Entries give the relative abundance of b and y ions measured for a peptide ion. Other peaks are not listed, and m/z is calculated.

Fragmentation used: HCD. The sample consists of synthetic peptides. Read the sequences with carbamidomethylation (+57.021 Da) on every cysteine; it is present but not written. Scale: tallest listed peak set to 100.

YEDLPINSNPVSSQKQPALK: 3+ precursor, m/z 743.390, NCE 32
-----
(147.113,8%) "y1"
(260.197,8%) "y2"
(293.113,32%) "b2"
(408.140,100%) "b3"
(428.287,28%) "y4"
(521.224,4%) "b4"
(556.345,2%) "y5"
(591.846,8%) "y11²⁺"
(618.277,2%) "b5"
(684.440,3%) "y6"
(692.383,6%) "y13²⁺"
(749.405,16%) "y14²⁺"
(805.947,8%) "y15²⁺"
(854.473,89%) "y16²⁺"
(899.531,3%) "y8"
(911.015,7%) "y17²⁺"
(968.529,7%) "y18²⁺"
(986.563,12%) "y9"
(1182.684,26%) "y11"
(1383.759,2%) "y13"
-----

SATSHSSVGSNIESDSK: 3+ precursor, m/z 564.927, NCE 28
-----
(147.113,5%) "y1"
(159.076,8%) "b2"
(234.145,7%) "y2"
(329.643,1%) "b7²⁺"
(339.669,3%) "y6²⁺"
(349.172,2%) "y3"
(379.177,1%) "b8²⁺"
(396.690,2%) "y7²⁺"
(436.204,12%) "y4"
(451.204,2%) "b10²⁺"
(468.717,1%) "y9²⁺"
(484.215,3%) "b5"
(508.226,5%) "b11²⁺"
(564.768,33%) "b12²⁺"
(565.246,100%) "y5"
(571.247,2%) "b6"
(658.279,5%) "b7"
(673.813,2%) "y13²⁺"
(678.330,13%) "y6"
(717.329,2%) "y14²⁺"
(757.348,5%) "b8"
(767.853,12%) "y15²⁺"
(792.373,8%) "y7"
(803.371,2%) "y16²⁺"
(814.369,6%) "b9"
(879.405,2%) "y8"
(901.401,4%) "b10"
(936.427,7%) "y9"
(1015.444,9%) "b11"
-----

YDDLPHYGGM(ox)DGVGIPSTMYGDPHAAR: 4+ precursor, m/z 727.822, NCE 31
-----
(175.119,6%) "y1"
(227.630,4%) "y4²⁺"
(246.156,6%) "y2"
(276.156,37%) "y5²⁺"
(279.098,13%) "b2"
(317.193,10%) "y3"
(362.180,3%) "y7²⁺"
(394.124,30%) "b3"
(434.868,18%) "y12³⁺"
(443.712,9%) "y8²⁺"
(454.252,6%) "y4"
(507.209,3%) "b4"
(509.232,5%) "y9²⁺"
(551.305,92%) "y5"
(559.756,10%) "y10²⁺"
(603.272,9%) "y11²⁺"
(604.261,2%) "b5"
(640.748,1%) "b11²⁺"
(651.798,100%) "y12²⁺"
(666.332,5%) "y6"
(669.259,10%) "b12²⁺"
(708.340,5%) "y13²⁺"
(723.353,33%) "y7"
(736.851,3%) "y14²⁺"
(741.320,4%) "b6"
(747.304,6%) "b14²⁺"
(886.417,34%) "y8"
(904.384,4%) "b7"
(1017.457,12%) "y9"
(1118.505,9%) "y10"
(1165.462,2%) "b10"
(1205.537,8%) "y11"
(1280.489,2%) "b11"
(1302.590,11%) "y12"
(1337.510,6%) "b12"
(1436.579,3%) "b13"
(1493.600,8%) "b14"
(1606.684,3%) "b15"
-----

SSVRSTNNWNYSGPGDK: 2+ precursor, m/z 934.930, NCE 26
-----
(147.113,44%) "y1"
(262.140,11%) "y2"
(416.214,98%) "y4"
(430.241,12%) "b4"
(473.235,100%) "y5"
(560.267,96%) "y6"
(723.331,39%) "y7"
(837.374,22%) "y8"
(1032.486,17%) "b9"
(1146.529,22%) "b10"
(1309.592,44%) "b11"
(1396.624,47%) "b12"
(1453.646,37%) "b13"
-----

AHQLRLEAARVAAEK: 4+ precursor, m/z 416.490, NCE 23
-----
(147.113,10%) "y1"
(209.103,25%) "b2"
(303.677,2%) "b5²⁺"
(337.162,3%) "b3"
(337.203,1%) "y6²⁺"
(360.219,1%) "b6²⁺"
(382.888,2%) "b10³⁺"
(405.239,4%) "y11³⁺"
(408.240,9%) "y8²⁺"
(415.911,4%) "b11³⁺"
(418.230,1%) "y4"
(424.741,2%) "b7²⁺"
(439.590,3%) "b12³⁺"
(442.933,12%) "y12³⁺"
(450.246,1%) "b4"
(460.259,1%) "b8²⁺"
(463.269,9%) "b13³⁺"
(472.762,1%) "y9²⁺"
(485.619,100%) "y13³⁺"
(506.283,44%) "b14³⁺"
(517.298,1%) "y5"
(529.304,3%) "y10²⁺"
(531.306,19%) "y14³⁺"
(658.881,1%) "b12²⁺"
(663.896,3%) "y12²⁺"
(694.399,2%) "b13²⁺"
-----

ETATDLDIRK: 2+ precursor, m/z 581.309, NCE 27
-----
(147.113,12%) "y1"
(231.098,40%) "b2"
(302.135,14%) "b3"
(303.214,21%) "y2"
(322.708,7%) "y5²⁺"
(380.222,12%) "y6²⁺"
(403.182,9%) "b4"
(416.298,90%) "y3"
(430.745,50%) "y7²⁺"
(466.264,100%) "y8²⁺"
(516.788,59%) "y9²⁺"
(518.209,12%) "b5"
(531.325,64%) "y4"
(644.409,80%) "y5"
(746.320,9%) "b7"
(759.436,97%) "y6"
(860.484,88%) "y7"
(931.521,89%) "y8"
(1015.505,12%) "b9"
(1032.568,4%) "y9"
-----

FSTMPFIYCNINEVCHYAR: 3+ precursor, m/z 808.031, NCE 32
-----
(175.119,22%) "y1"
(235.108,19%) "b2"
(246.156,19%) "y2"
(273.643,2%) "y4²⁺"
(336.155,44%) "b3"
(353.658,4%) "y5²⁺"
(403.192,3%) "y6²⁺"
(409.219,27%) "y3"
(467.196,3%) "b4"
(524.735,6%) "y8²⁺"
(546.278,28%) "y4"
(581.277,3%) "y9²⁺"
(638.299,11%) "y10²⁺"
(706.309,48%) "y5"
(718.314,20%) "y11²⁺"
(799.846,42%) "y12²⁺"
(805.377,35%) "y6"
(824.401,2%) "b7"
(856.388,25%) "y13²⁺"
(929.922,13%) "y14²⁺"
(934.420,22%) "y7"
(978.448,100%) "y15²⁺"
(1043.968,6%) "y16²⁺"
(1048.463,68%) "y8"
(1094.492,3%) "y17²⁺"
(1161.547,21%) "y9"
(1275.590,29%) "y10"
(1435.620,36%) "y11"
(1598.684,38%) "y12"
(1711.768,10%) "y13"
-----

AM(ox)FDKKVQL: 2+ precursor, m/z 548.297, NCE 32
-----
(132.102,9%) "y1"
(219.080,94%) "b2"
(260.160,28%) "y2"
(308.213,3%) "y5²⁺"
(359.229,5%) "y3"
(365.727,4%) "y6²⁺"
(366.148,11%) "b3"
(418.720,6%) "b7²⁺"
(439.261,38%) "y7²⁺"
(481.175,15%) "b4"
(482.750,18%) "b8²⁺"
(487.324,23%) "y4"
(512.778,48%) "y8²⁺"
(609.270,8%) "b5"
(615.419,35%) "y5"
(730.446,43%) "y6"
(737.365,21%) "b6"
(836.433,28%) "b7"
(877.514,100%) "y7"
-----